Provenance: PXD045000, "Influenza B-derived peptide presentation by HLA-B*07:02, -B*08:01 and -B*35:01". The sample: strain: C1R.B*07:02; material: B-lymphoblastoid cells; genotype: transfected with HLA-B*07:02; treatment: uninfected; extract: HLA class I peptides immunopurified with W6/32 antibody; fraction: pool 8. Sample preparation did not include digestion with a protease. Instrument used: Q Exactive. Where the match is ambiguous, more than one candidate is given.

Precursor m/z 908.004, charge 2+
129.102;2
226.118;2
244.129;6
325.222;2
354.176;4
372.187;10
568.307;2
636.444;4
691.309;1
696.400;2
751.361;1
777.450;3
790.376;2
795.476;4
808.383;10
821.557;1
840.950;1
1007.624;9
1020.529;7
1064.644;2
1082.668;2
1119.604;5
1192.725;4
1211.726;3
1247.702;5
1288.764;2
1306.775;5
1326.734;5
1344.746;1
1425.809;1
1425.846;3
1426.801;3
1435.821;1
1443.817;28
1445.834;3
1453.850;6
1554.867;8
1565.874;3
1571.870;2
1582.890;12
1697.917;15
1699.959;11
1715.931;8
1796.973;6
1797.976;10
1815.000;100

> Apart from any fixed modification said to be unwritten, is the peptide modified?
The answer is no.

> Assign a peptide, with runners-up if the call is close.
DKQPVKVLVGKNFEDV (prob. 99%)

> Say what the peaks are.
226.118 is b2-H2O | 244.129 is b2 | 325.222 is internal-PVK | 354.176 is b3-H2O | 372.187 is b3 | 568.307 is b5 | 636.444 is internal-PVKVLV | 696.400 is b6 | 751.361 is y6 | 777.450 is b7-H2O | 790.376 is y7-H2O | 795.476 is b7 | 808.383 is y7 | 840.950 is b15-NH3^2+ | 1007.624 is b9 | 1020.529 is y9 | 1064.644 is b10 | 1119.604 is y10 | 1192.725 is b11 | 1247.702 is y11 | 1288.764 is b12-H2O | 1306.775 is b12 | 1425.809 is y13-H2O | 1425.846 is a13 | 1426.801 is y13-NH3 | 1443.817 is y13 | 1453.850 is b13 | 1554.867 is y14-NH3 | 1565.874 is b14-NH3 | 1571.870 is y14 | 1582.890 is b14 | 1697.917 is b15 | 1699.959 is y15 | 1815.000 is p